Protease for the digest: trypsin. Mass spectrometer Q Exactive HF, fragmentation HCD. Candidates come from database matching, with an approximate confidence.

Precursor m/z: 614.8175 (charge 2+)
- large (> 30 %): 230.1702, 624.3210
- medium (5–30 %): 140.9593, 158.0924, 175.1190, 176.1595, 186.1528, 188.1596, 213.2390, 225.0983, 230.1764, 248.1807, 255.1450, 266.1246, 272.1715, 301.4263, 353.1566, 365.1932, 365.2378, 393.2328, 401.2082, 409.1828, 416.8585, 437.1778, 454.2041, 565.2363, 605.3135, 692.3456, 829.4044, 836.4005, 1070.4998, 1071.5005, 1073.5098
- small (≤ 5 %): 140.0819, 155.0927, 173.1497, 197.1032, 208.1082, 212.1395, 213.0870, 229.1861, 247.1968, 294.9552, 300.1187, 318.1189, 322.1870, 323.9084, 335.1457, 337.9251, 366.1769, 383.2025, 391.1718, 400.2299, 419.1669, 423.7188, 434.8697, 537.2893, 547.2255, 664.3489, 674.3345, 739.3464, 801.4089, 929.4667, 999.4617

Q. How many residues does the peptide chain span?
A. The peptide has 8 residues.

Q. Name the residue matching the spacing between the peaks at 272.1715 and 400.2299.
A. The gap is 128.0584, which matches glutamine (Q), residue mass 128.0586.

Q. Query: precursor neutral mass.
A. 1227.620 Da. Working: subtract the proton mass 1.00728 from the m/z, then multiply by 2.

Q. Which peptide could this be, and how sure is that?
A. [+229.1629]-YPDSHQPR (very high, 99%)

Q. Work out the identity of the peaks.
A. 158.0924: y1-NH3; 175.1190: y1; 197.1032: SH-CO internal; 213.0870: PD internal; 225.0983: SH internal; 230.1702: whole tag; 255.1450: y2-NH3; 266.1246: HQ internal; 272.1715: y2; 300.1187: PDS internal; 335.1457: SHQ-H2O internal; 353.1566: SHQ internal; 365.2378: a1; 383.2025: y3-NH3; 393.2328: b1; 400.2299: y3; 437.1778: PDSH internal; 537.2893: y4; 565.2363: PDSHQ internal; 605.3135: b3; 624.3210: y5; 664.3489: a4; 674.3345: b4-H2O; 692.3456: b4; 739.3464: y6; 801.4089: a5; 829.4044: b5; 836.4005: y7

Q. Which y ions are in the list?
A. y1, y2, y3, y4, y5, y6 and y7.

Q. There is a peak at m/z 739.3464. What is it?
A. m/z: 739.3464 | Ion: y6 | Description: the last 6 residues (DSHQPR), charge 1+

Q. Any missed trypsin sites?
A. It has none.